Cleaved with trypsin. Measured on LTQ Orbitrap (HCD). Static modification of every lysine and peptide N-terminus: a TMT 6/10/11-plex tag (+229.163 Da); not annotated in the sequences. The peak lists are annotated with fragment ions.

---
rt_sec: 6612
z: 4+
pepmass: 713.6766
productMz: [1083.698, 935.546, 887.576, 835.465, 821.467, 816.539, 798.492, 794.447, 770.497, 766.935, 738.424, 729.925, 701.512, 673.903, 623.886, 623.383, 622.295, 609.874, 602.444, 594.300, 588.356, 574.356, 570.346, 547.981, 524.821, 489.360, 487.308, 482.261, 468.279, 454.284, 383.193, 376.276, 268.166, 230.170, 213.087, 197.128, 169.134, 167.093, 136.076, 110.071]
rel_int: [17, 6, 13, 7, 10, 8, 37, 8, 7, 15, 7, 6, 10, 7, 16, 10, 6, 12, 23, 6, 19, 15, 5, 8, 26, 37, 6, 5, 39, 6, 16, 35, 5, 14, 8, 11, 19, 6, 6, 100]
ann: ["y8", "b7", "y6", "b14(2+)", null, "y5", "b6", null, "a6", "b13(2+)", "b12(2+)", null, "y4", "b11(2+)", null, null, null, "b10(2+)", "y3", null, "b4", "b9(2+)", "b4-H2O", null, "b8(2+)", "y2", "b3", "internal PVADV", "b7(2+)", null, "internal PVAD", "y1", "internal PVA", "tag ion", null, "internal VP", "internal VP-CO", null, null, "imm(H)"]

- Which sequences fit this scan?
  SGLTPLHLVAQEGHVPVADVLIK (confidence 99%)

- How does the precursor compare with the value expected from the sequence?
  Theory gives m/z 713.6757; the error is then +1.3 ppm.